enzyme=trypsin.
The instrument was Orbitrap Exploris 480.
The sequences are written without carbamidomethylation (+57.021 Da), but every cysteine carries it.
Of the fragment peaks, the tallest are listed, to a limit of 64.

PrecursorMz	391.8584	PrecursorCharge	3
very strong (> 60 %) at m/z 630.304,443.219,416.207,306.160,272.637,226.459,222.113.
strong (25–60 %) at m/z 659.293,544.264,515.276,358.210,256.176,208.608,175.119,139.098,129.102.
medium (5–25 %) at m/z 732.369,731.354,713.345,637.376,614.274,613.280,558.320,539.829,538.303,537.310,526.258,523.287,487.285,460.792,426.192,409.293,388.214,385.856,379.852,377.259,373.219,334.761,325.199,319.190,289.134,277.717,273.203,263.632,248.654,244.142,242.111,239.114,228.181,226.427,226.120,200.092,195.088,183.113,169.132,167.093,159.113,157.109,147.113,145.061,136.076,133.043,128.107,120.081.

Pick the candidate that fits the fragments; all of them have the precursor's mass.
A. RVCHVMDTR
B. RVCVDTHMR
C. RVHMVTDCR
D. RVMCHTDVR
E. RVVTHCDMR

Select B (RVCVDTHMR).

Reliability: high, 99%
Ion assignments: 630.304 -> b5, 306.160 -> y2, 222.113 -> y3^2, 416.207 -> b3, 272.637 -> y4^2, 443.219 -> y3, 175.119 -> y1, 544.264 -> y4, 659.293 -> y5, 256.176 -> b2, 515.276 -> b4, 208.608 -> b3^2, 487.285 -> a4, 133.043 -> imm C(cam), 239.114 -> int TH, 385.856 -> p-H2O^3, 731.354 -> b6, 120.081 -> b2-NH3^2, 613.280 -> b5-NH3, 200.092 -> b3-NH3^2, 388.214 -> a3, 228.181 -> a2, 263.632 -> y4-H2O^2, 426.192 -> y3-NH3, 526.258 -> y4-H2O, 713.345 -> b6-H2O, 289.134 -> y2-NH3, 157.109 -> y1-H2O